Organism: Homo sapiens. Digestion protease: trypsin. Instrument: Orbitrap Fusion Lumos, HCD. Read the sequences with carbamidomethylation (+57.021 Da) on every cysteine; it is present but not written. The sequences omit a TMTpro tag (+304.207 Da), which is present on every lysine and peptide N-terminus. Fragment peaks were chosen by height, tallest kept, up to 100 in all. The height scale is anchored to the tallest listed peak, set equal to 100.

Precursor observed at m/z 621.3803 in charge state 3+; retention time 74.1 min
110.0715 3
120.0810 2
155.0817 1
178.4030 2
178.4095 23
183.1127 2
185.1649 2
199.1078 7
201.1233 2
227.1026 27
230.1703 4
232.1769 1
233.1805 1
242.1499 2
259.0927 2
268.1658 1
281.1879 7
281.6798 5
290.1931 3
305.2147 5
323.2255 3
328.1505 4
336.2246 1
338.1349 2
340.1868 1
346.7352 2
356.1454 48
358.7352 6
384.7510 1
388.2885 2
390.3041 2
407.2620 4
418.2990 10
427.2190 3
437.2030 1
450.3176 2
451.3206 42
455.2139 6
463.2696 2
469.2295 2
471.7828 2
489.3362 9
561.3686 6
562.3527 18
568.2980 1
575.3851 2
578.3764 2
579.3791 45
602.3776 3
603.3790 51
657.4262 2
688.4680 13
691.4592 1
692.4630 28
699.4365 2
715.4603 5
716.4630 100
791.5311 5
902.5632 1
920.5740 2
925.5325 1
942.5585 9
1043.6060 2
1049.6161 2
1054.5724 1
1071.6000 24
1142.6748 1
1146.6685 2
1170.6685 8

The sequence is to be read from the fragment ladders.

The precursor ion at m/z 621.3803 carries charge 3+, so its neutral mass is 1861.119 Da.

The y ladder begins at 19.018 (water plus a proton) and is read from the C-terminus:
y1 451.3206: +432.3028 = K(+304.21)
y2 579.3791: +128.0585 = Q
y3 692.4630: +113.0839 = L/I
y4 791.5311: +99.0681 = V
y5 920.5740: +129.0429 = E
y6 1049.6161: +129.0421 = E
y7 1146.6685: +97.0524 = P
From the last y ion to the intact peptide (MH+): 715.46 = a stretch of undetermined residues

Reading the b ions from the N-terminus, with a proton (1.007) as the start:
b1 418.2990: +417.2917 = L/I with the terminal +304.21
b2 489.3362: +71.0372 = A
b3 603.3790: +114.0428 = N
b4 716.4630: +113.0840 = L/I
b6 942.5585: +226.0955 = perhaps E + P (order unknown)
b7 1071.6000: +129.0415 = E
b8 1170.6685: +99.0685 = V
Step from the last b ion to MH+ less water: 673.45 = a stretch of undetermined residues

The spectrum is assigned to LANLPEEVIQK, calculated mass 1861.117 Da. The masses do not tell L from I, so that choice is not read from the ladders.

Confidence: firm
Interpreted peaks: b4 at 716.4630 | b3 at 603.3790 | PEE internal at 356.1454 | y2 at 579.3791 | y1 at 451.3206 | y3 at 692.4630 | PE internal at 227.1026 | b7 at 1071.6000 | y2-NH3 at 562.3527 | a4 at 688.4680 | b1 at 418.2990 | b6 at 942.5585 | b2 at 489.3362 | b8 at 1170.6685 | PE-CO internal at 199.1078 | PEEV internal at 455.2139 | y2-H2O at 561.3686 | tag ion at 305.2147 | y4 at 791.5311 | y2-NH3++ at 281.6798 | y2++ at 290.1931 | PEE-H2O internal at 338.1349 | y5 at 920.5740 | IQ internal at 242.1499 | a3 at 575.3851 | y7 at 1146.6685 | EE internal at 259.0927 | y6 at 1049.6161 | a7 at 1043.6060 | LPEE internal at 469.2295 | a1 at 390.3041 | y3++ at 346.7352 | b4-NH3 at 699.4365 | PEEVI internal at 568.2980 | y5-H2O at 902.5632 | a8 at 1142.6748 | LPE internal at 340.1868 | b7-NH3 at 1054.5724 | b6-NH3 at 925.5325